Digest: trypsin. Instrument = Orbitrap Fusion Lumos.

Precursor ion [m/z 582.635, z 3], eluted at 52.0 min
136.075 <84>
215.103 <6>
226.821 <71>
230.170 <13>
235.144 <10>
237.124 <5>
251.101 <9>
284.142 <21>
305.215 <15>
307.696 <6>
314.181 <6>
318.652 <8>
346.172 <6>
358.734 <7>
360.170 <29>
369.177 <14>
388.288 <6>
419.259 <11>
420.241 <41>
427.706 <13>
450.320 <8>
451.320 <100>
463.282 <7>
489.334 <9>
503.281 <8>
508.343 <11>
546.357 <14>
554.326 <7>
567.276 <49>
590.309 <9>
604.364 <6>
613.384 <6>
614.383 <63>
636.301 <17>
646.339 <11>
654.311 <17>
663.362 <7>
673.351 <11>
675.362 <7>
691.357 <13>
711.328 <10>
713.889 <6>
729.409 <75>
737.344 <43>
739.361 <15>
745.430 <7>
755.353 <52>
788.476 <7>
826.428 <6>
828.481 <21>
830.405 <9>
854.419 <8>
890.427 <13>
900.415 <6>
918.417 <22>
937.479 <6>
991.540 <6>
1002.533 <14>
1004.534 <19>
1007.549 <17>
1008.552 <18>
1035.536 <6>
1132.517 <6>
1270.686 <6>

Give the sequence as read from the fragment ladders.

From precursor m/z 582.635 and charge 3+, the neutral mass comes to 1744.883 Da.

y series (read from the C-terminus; start 19.018, water plus a proton):
y1 451.320: +432.302 = K(+304.21)
y2 614.383: +163.063 = Y
y3 729.409: +115.026 = D
y4 828.481: +99.072 = V
y5 991.540: +163.059 = Y
Last y ion to whole peptide (MH+): 754.35 = a gap of unknown composition

b ladder (N-terminus first), start = proton (1.007):
b1 420.241: +419.234 = perhaps D, after taking off the terminal +304.21
b2 567.276: +147.035 = M(+15.99)
b3 654.311: +87.035 = S
b4 755.353: +101.042 = T
b5 918.417: +163.064 = Y
b7 1132.517: +214.100 = possibly D + V
Remainder from the last b ion to MH+ minus water: 595.36 = possibly K(+304.21) + Y

The steps fix (419.234 Da)M(+15.99)STYVDYK(+304.21), where a mass stands for residues that they leave open.

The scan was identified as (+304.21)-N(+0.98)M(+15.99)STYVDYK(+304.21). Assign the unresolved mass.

419.234: (+304.21)-N(+0.98), 419.234 by calculation
The whole peptide comes to 1744.884 Da, against 1744.883 measured.

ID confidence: confident, 99%
Matched peaks:
136.075: imm Y
215.103: int. VD
305.215: intact tag
307.696: y2++
420.241: b1
451.320: y1
503.281: b2-CH4SO
567.276: b2
590.309: y7++
614.383: y2
636.301: b3-H2O
654.311: b3
691.357: b4-CH4SO
729.409: y3
737.344: b4-H2O
755.353: b4
828.481: y4
854.419: b5-CH4SO
890.427: a5
900.415: b5-H2O
918.417: b5
991.540: y5
1132.517: b7